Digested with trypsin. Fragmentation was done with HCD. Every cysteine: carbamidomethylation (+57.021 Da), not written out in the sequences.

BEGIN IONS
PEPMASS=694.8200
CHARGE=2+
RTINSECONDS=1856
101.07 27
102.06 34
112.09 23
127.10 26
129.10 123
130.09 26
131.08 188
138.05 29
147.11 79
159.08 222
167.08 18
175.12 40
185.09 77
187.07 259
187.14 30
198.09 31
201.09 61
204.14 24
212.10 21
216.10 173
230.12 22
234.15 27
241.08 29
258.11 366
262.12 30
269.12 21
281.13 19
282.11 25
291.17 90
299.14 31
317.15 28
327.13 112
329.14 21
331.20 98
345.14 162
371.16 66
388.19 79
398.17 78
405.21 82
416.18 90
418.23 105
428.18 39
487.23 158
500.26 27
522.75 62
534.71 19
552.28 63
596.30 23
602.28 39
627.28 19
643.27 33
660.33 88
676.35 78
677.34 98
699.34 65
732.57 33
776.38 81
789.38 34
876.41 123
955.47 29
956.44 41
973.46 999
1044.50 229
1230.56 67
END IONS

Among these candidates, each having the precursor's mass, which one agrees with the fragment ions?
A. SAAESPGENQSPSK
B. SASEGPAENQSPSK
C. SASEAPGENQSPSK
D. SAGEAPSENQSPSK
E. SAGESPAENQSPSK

SAGEAPSENQSPSK, labeled D. Matching the b and y ions to the spectrum gives 9 for A, 8 for B, 8 for C, 16 for D and 12 for E.

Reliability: 99%
Explained peaks:
- 101.07: Q immonium
- 102.06: E immonium
- 129.10: y1-H2O
- 130.09: y1-NH3
- 131.08: a2
- 147.11: y1
- 159.08: b2
- 167.08: internal PS-H2O
- 185.09: internal PS
- 187.07: internal GE
- 198.09: b3-H2O
- 201.09: internal EA
- 216.10: b3
- 234.15: y2
- 258.11: internal AGE
- 317.15: a4
- 327.13: b4-H2O
- 329.14: internal AGEA
- 331.20: y3
- 345.14: b4
- 388.19: a5
- 398.17: b5-H2O
- 416.18: b5
- 418.23: y4
- 428.18: internal PSEN
- 487.23: y9^2
- 522.75: y10^2
- 643.27: internal PSENQS
- 660.33: y6
- 789.38: y7
- 876.41: y8
- 956.44: y9-NH3
- 973.46: y9
- 1044.50: y10
- 1230.56: y12